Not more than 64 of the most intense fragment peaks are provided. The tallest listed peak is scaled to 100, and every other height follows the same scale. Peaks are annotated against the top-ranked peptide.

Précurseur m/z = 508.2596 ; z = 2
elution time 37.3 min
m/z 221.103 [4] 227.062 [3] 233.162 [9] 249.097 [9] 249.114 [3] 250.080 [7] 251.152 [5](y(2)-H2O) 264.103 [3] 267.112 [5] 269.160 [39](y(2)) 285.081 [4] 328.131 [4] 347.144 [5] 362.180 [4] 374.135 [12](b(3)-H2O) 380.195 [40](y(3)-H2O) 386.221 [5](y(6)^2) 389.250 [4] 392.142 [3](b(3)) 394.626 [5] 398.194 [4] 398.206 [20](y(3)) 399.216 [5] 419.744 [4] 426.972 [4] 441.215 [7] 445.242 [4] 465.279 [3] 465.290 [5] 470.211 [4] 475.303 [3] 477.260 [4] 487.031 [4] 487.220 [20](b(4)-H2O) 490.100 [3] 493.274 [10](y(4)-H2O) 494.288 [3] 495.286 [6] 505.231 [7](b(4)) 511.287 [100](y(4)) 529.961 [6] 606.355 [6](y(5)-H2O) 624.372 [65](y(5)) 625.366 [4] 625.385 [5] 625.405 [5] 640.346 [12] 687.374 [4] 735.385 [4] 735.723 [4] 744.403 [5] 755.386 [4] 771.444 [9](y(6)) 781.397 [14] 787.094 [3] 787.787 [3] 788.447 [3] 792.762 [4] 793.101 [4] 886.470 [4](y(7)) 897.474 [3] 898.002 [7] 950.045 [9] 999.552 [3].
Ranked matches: {"EDFLLEHI": 0.99}
Chemical formula: C47H70N10O15
Calculated monoisotopic mass: 1014.5022 Da
Explained intensity: 59%
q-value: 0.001
Species: Mus musculus
Neutral mass: 1014.505 Da
Residues the ladder does not order: H7-I8

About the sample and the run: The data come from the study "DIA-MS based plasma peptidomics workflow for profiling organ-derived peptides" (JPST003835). Sampled organism(s): Mus musculus. The sample: material: plasma; extract: endogenous peptide extract. Digestion protocol: none (no protease). Instrument | timsTOF HT.